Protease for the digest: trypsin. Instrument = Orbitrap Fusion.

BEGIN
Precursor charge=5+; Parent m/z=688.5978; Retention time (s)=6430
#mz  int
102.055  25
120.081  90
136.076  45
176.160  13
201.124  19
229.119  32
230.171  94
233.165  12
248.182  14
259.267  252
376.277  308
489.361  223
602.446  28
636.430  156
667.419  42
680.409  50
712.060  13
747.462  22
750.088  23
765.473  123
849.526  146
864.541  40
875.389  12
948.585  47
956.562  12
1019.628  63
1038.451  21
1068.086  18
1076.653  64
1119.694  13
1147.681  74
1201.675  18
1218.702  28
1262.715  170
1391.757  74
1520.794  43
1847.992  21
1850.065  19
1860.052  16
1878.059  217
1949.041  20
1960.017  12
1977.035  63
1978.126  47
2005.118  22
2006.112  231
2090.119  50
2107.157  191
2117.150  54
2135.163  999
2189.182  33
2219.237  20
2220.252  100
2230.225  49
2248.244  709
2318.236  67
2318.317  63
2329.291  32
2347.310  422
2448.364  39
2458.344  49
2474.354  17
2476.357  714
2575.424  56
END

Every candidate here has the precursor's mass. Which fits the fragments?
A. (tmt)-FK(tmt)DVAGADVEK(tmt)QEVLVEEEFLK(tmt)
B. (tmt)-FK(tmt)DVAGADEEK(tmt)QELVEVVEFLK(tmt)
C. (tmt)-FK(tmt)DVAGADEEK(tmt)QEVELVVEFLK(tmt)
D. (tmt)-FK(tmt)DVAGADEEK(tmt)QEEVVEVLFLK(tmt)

(tmt)-FK(tmt)DVAGADEEK(tmt)QELVEVVEFLK(tmt), candidate B. Looking at matched b and y ions, we get 10 for A, 22 for B, 19 for C and 15 for D.

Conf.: almost certain
Matched peaks: 376.28 y1; 489.36 y2; 636.43 y3; 765.47 y4; 864.54 y5; 849.53 b3; 948.59 b4; 1019.63 b5; 1076.65 b6; 1147.68 b7; 1262.72 b8; 1391.76 b9; 1520.79 b10; 1878.06 b11; 2006.11 b12; 2135.16 b13; 1068.09 b13++; 2248.24 b14; 750.09 b14+++; 2347.31 b15; 2476.36 b16; 2575.42 b17; 747.46 y4-H2O; 1201.68 y17-H2O++; 2474.35 y18-NH3; 1860.05 b11-H2O; 2117.15 b13-H2O; 2230.23 b14-H2O; 2329.29 b15-H2O; 2458.34 b16-H2O; 1119.69 a7; 1850.07 a11; 1978.13 a12; 2107.16 a13; 2220.25 a14; 2448.36 a16; 201.12 internal VE-CO; 229.12 internal VE; 102.06 Imm-E; 120.08 Imm-F; 230.17 whole tag